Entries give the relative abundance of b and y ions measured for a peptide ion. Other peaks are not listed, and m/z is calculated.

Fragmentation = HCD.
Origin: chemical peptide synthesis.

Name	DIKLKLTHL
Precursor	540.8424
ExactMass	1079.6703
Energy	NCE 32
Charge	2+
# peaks
132.102, 10 "y1"; 229.118, 12 "b2"
269.161, 56 "y2"; 357.213, 6 "b3"
362.739, 3 "y6++"; 370.208, 26 "y3"
426.787, 100 "y7++"; 470.297, 25 "b4"
475.295, 34 "b8++"; 483.329, 43 "y8++"
611.388, 67 "y5"; 711.476, 5 "b6"
724.472, 82 "y6"; 812.524, 7 "b7"
852.567, 52 "y7"
$$$$

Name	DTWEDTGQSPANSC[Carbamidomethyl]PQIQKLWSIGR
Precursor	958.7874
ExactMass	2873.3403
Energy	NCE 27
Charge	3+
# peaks
175.119, 8 "y1"; 217.082, 11 "b2"
232.140, 10 "y2"; 403.161, 14 "b3"
432.257, 17 "y4"; 532.204, 17 "b4"
618.336, 12 "y5"; 663.388, 29 "y11++"
748.278, 11 "b6"; 786.919, 10 "y13++"
843.941, 20 "y14++"; 927.986, 100 "y16++"
971.502, 83 "y17++"; 987.573, 11 "y8"
1020.391, 13 "b9"; 1035.531, 20 "y18++"
1064.042, 57 "y19++"; 1114.566, 36 "y20++"
1172.079, 40 "y21++"; 1236.600, 22 "y22++"
1325.769, 22 "y11"
$$$$

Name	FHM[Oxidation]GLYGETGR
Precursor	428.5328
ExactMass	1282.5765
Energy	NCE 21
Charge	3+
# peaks
167.098, 2 "y3++"; 175.119, 2 "y1"
231.619, 1 "y4++"; 232.140, 9 "y2"
245.099, 1 "b4++"; 260.130, 5 "y5++"
285.135, 4 "b2"; 301.641, 5 "b5++"
333.188, 40 "y3"; 341.661, 22 "y6++"
383.173, 4 "b6++"; 411.684, 2 "b7++"
432.170, 2 "b3"; 462.231, 22 "y4"
476.205, 2 "b8++"; 489.191, 11 "b4"
500.232, 1 "y9++"; 519.252, 100 "y5"
526.729, 1 "b9++"; 568.761, 1 "y10++"
602.276, 52 "b5"; 682.315, 27 "y6"
765.339, 11 "b6"; 822.360, 5 "b7"
951.403, 1 "b8"
$$$$

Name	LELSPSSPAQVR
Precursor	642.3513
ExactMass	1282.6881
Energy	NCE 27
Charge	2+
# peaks
175.119, 2 "y1"; 243.134, 50 "b2"
274.187, 1 "y2"; 329.188, 1 "y6++"
356.218, 14 "b3"; 402.246, 1 "y3"
421.230, 45 "y8++"; 443.250, 13 "b4"
464.746, 11 "y9++"; 473.283, 1 "y4"
521.288, 2 "y10++"; 540.303, 1 "b5"
570.336, 13 "y5"; 585.809, 1 "y11++"
627.335, 1 "b6"; 657.368, 6 "y6"
714.367, 1 "b7"; 744.400, 9 "y7"
841.453, 100 "y8"; 928.485, 34 "y9"
1010.515, 1 "b10"; 1041.569, 22 "y10"
1170.611, 1 "y11"
$$$$

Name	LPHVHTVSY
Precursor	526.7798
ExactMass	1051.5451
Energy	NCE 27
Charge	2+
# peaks
182.081, 46 "y1"; 211.144, 12 "b2"
269.113, 100 "y2"; 292.669, 2 "b5++"
343.193, 20 "b6++"; 348.203, 6 "b3"
368.182, 4 "y3"; 392.727, 24 "b7++"
421.711, 45 "y7++"; 436.243, 41 "b8++"
447.271, 6 "b4"; 469.229, 3 "y4"
470.238, 61 "y8++"; 584.330, 10 "b5"
606.288, 6 "y5"; 685.378, 15 "b6"
705.357, 4 "y6"; 784.446, 23 "b7"
842.416, 16 "y7"; 871.478, 8 "b8"
939.468, 9 "y8"
$$$$

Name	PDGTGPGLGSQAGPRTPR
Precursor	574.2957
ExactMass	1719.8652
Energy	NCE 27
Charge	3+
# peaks
175.119, 2 "y1"; 213.087, 19 "b2"
270.108, 14 "b3"; 272.172, 1 "y2"
371.156, 15 "b4"; 377.720, 1 "y7++"
428.178, 7 "b5"; 441.749, 1 "y8++"
485.265, 2 "y9++"; 513.776, 33 "y10++"
570.318, 8 "y11++"; 582.252, 1 "b7"
598.828, 11 "y12++"; 647.355, 87 "y13++"
675.865, 100 "y14++"; 695.336, 2 "b8"
726.389, 21 "y15++"; 754.900, 85 "y16++"
812.414, 67 "y17++"
$$$$

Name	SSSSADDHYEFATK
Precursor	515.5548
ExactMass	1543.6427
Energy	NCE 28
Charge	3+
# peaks
147.113, 9 "y1"; 175.071, 24 "b2"
248.160, 4 "y2"; 319.198, 2 "y3"
448.219, 4 "y7++"; 466.266, 4 "y4"
505.733, 10 "y8++"; 563.246, 8 "y9++"
595.309, 6 "y5"; 598.765, 19 "y10++"
642.281, 36 "y11++"; 685.797, 100 "y12++"
729.313, 17 "y13++"; 758.372, 4 "y6"
895.431, 2 "y7"; 1125.485, 2 "y9"
$$$$

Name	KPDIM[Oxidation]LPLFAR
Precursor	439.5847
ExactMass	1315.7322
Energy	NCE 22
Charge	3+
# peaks
175.119, 2 "y1"; 197.116, 1 "y3++"
226.155, 1 "b2"; 246.156, 3 "y2"
301.154, 42 "b5++"; 302.184, 55 "y5++"
341.182, 1 "b3"; 357.696, 6 "b6++"
358.726, 2 "y6++"; 393.224, 30 "y3"
406.223, 9 "b7++"; 432.244, 1 "y7++"
454.266, 15 "b4"; 462.765, 1 "b8++"
506.309, 19 "y4"; 546.299, 1 "y9++"
594.826, 2 "y10++"; 601.301, 60 "b5"
603.361, 100 "y5"; 714.385, 38 "b6"
716.445, 5 "y6"; 924.522, 1 "b8"
$$$$

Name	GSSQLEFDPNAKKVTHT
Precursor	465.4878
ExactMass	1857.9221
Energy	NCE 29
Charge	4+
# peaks
120.066, 34 "y1"; 129.066, 1 "y2++"
145.061, 9 "b2"; 257.124, 5 "y2"
332.526, 11 "y9+++"; 358.172, 3 "y3"
360.151, 7 "b4"; 392.737, 2 "y7++"
419.891, 2 "y11+++"; 449.759, 9 "y8++"
473.235, 7 "b5"; 498.285, 100 "y9++"
555.799, 20 "y10++"; 585.336, 4 "y5"
602.278, 2 "b6"; 629.333, 37 "y11++"
693.854, 14 "y12++"; 713.430, 4 "y6"
750.396, 8 "y13++"; 751.386, 3 "b14++"
784.468, 3 "y7"; 995.563, 4 "y9"
$$$$

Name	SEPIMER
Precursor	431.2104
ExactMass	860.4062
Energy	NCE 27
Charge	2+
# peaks
175.119, 4 "y1"; 217.082, 19 "b2"
274.647, 1 "y4++"; 304.162, 2 "y2"
314.135, 1 "b3"; 323.173, 100 "y5++"
387.694, 1 "y6++"; 435.202, 28 "y3"
548.286, 15 "y4"; 645.339, 83 "y5"
$$$$

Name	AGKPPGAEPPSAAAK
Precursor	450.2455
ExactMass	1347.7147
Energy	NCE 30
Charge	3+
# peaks
129.066, 4 "b2"; 147.113, 6 "y1"
218.150, 4 "y2"; 257.161, 1 "b3"
272.658, 10 "y6++"; 289.187, 4 "y3"
290.166, 5 "b7++"; 321.184, 84 "y7++"
354.214, 4 "b4"; 354.687, 5 "b8++"
360.224, 4 "y4"; 447.256, 9 "y5"
495.256, 10 "b11++"; 498.261, 1 "y11++"
508.288, 18 "b6"; 544.309, 71 "y6"
546.788, 16 "y12++"; 579.325, 48 "b7"
610.835, 1 "y13++"; 639.346, 1 "y14++"
641.362, 100 "y7"; 708.367, 35 "b8"
$$$$

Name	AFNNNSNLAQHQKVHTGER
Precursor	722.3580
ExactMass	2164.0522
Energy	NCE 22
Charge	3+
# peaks
175.119, 12 "y1"; 219.113, 27 "b2"
447.199, 16 "b4"; 599.290, 13 "y5"
645.837, 21 "y11++"; 759.400, 21 "y13++"
802.916, 42 "y14++"; 859.938, 51 "y15++"
916.959, 55 "y16++"; 973.981, 100 "y17++"
$$$$

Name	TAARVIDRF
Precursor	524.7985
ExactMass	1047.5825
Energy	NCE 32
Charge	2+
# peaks
166.086, 74 "y1"; 173.092, 35 "b2"
322.187, 82 "y2"; 437.214, 17 "y3"
438.756, 16 "y7++"; 442.259, 48 "b8++"
550.298, 25 "y4"; 612.383, 19 "b6"
727.410, 100 "b7"
$$$$

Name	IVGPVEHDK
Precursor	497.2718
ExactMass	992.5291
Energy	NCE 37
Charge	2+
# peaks
147.113, 64 "y1"; 213.160, 17 "b2"
362.685, 10 "y6++"; 391.196, 12 "y7++"
399.199, 33 "y3"; 528.241, 28 "y4"
627.310, 12 "y5"; 724.362, 18 "y6"
781.384, 100 "y7"
$$$$